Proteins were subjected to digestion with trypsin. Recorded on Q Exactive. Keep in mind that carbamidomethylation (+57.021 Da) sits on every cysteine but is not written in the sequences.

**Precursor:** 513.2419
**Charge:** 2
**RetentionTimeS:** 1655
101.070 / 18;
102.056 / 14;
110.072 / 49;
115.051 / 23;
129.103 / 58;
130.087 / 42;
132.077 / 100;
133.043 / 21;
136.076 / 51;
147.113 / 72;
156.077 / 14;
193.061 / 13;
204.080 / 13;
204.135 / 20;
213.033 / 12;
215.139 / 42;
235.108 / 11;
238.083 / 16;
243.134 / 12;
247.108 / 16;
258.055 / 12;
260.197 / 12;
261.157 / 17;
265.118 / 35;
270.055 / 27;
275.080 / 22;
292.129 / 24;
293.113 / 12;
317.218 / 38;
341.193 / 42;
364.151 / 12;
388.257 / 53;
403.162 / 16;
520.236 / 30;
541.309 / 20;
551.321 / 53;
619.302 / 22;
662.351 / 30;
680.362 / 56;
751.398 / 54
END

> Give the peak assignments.
147.113 y1, 260.197 y2, 317.218 y3, 388.257 y4, 551.321 y5, 680.362 y6, 751.398 y7, 275.080 b2, 129.103 y1-H2O, 130.087 y1-NH3, 662.351 y6-H2O, 258.055 b2-NH3, 235.108 internal YA, 265.118 internal EY-CO, 292.129 internal YAG, 293.113 internal EY, 364.151 internal AEY, 102.056 imm E, 133.043 imm C(cam), 136.076 imm Y

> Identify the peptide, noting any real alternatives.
{"NCAEYAGIK": "firm, 99%"}

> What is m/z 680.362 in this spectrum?
Ion y6 is the peak at m/z 680.362: the last 6 residues (EYAGIK), charge 1+.

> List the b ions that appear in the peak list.
b2.

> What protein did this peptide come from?
ABC transporter permease (HMPREF9195_00120, A0AA87NNZ7, Treponema medium), residues 232 to 240.